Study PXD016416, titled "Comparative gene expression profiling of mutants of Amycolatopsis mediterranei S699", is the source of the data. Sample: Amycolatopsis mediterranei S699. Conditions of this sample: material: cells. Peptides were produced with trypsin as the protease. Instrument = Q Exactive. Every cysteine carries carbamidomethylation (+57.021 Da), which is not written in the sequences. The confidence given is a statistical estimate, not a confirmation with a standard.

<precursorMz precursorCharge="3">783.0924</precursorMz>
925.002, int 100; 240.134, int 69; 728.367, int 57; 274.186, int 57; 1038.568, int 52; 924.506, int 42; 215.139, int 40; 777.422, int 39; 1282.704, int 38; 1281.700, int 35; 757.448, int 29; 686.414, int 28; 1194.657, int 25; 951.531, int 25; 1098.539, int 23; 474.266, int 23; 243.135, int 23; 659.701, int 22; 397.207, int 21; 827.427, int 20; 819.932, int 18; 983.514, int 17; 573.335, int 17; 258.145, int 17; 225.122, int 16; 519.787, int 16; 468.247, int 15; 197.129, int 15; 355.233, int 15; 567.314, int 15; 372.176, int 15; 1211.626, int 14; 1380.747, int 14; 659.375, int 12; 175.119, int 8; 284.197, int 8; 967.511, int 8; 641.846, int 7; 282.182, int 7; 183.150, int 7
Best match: ELEKPLADAVSGVSGHALVAEVR, 99%
PTMs: none; Elemental formula: C102H171N29O34; Calculated monoisotopic mass: 2346.2543 Da; Mass error: +0.4 ppm; Share of listed intensity explained: 69%; Cleavages seen: 14 of 22; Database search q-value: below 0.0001; Protein match: Adenosylmethionine-8-amino-7-oxononanoate transaminase (RAM_40360, A0A9R0UCZ0); Protein positions: 325-347; Taxon: Amycolatopsis mediterranei
Peak identities: y1 = 175.119, a2 = 215.139, b2-18 = 225.122, int. EK-18 = 240.134, b2 = 243.135, int. EK = 258.145, y2 = 274.186, int. PLA = 282.182, int. ALV = 284.197, int. ALVA = 355.233, b3 = 372.176, int. PLAD = 397.207, int. PLADA = 468.247, y4 = 474.266, y10(2+) = 519.787, int. PLADAV = 567.314, y5 = 573.335, y6 = 686.414, y7 = 757.448, precursor-17(3+) = 777.422, y19(2+) = 924.506, y9 = 951.531, b9 = 967.511, y10 = 1038.568, y12 = 1194.657, y13 = 1281.700, y13+i = 1282.704, y14 = 1380.747